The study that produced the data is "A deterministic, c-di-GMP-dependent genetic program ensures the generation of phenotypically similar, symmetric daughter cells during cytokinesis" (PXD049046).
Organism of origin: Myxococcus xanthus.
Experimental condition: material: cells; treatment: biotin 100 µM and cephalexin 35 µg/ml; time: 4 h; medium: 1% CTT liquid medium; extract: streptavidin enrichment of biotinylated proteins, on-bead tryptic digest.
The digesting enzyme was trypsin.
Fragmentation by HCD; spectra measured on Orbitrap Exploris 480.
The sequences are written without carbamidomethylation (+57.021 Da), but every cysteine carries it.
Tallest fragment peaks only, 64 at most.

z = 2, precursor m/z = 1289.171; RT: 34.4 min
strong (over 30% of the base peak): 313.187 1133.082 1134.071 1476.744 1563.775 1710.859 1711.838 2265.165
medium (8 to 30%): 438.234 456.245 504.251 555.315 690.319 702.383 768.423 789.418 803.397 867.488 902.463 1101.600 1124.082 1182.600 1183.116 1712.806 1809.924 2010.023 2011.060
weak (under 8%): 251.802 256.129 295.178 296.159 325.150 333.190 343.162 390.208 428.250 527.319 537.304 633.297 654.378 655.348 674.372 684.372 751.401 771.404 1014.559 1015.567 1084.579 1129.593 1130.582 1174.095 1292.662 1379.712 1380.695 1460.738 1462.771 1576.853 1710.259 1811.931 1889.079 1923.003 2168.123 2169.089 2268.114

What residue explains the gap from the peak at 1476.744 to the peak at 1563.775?
The difference is 87.031, which corresponds to serine (S), residue mass 87.032.

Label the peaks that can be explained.
int. PGT (256.129) | b3-H2O (295.178) | b3-NH3 (296.159) | b3 (313.187) | y3 (333.190) | int. PGTS (343.162) | y4 (390.208) | int. PGTSL (456.245) | y5 (504.251) | int. PGTSLV (555.315) | y6 (633.297) | b7 (655.348) | y7 (690.319) | b8-NH3 (751.401) | b8 (768.423) | y8 (803.397) | b9 (867.488) | y9 (902.463) | b10 (1014.559) | y10 (1015.567) | b11-NH3 (1084.579) | b11 (1101.600) | y22-H2O(2+) (1124.082) | y11 (1129.593) | y22(2+) (1133.082) | y23-NH3(2+) (1174.095) | y23(2+) (1182.600) | y12 (1292.662) | y13 (1379.712) | y14 (1476.744) | y15 (1563.775) | y16 (1710.859) | y17 (1809.924) | y18 (1923.003) | y19 (2010.023) | y21 (2168.123) | y22 (2265.165)

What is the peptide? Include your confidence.
1. NVVPGTSLVFSPSYNLVLGENGTGR - 99%

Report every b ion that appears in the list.
b3, b7, b8, b9, b10 and b11.

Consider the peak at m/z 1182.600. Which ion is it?
You are looking at y23(2+) at m/z 1182.600, which corresponds to the last 23 residues (VPGTSLVFSPSYNLVLGENGTGR), charge 2+.